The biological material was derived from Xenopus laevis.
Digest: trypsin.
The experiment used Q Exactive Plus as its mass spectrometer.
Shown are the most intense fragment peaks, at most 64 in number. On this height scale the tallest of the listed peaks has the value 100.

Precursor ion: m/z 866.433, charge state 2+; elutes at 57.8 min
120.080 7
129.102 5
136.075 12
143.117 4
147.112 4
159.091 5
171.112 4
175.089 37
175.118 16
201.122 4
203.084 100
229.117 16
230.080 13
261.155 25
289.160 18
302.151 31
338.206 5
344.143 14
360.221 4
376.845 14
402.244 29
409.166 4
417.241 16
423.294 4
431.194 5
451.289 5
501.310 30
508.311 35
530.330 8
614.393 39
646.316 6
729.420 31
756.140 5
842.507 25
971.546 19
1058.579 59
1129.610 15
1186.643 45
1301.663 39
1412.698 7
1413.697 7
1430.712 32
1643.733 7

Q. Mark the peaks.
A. y1 +R = 175.118; y2 +N = 289.160; y3 +I = 402.244; y4 +V = 501.310; y5 +I = 614.393; y6 +D = 729.420; y7 +I = 842.507; y8 +E = 971.546; y9 +S = 1058.579; y10 +A = 1129.610; y11 +G = 1186.643; y12 +D = 1301.663; y13 +E = 1430.712; b2 +MA = 203.084; b3 +V = 302.151; b4 +E = 431.194; y13-H2O = 1412.698; a2 = 175.089; internal AV-CO = 143.117; internal AV = 171.112; internal VE-CO = 201.122; internal VE = 229.117; internal VED = 344.143; y13-H2O isotope = 1413.697

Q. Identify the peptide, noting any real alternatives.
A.
#1 MAVEDGASEIDIVINR | 99%

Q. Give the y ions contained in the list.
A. y1, y2, y3, y4, y5, y6, y7, y8, y9, y10, y11, y12 and y13.

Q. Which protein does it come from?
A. Deoxyribose-phosphate aldolase (dera.S, Q5M957), residues 145 to 160; number of other genes with the same peptide: 1.

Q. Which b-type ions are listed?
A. b2, b3 and b4.

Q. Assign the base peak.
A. The peak at m/z 203.084 belongs to b2, i.e. the first 2 residues (MA), charge 1+.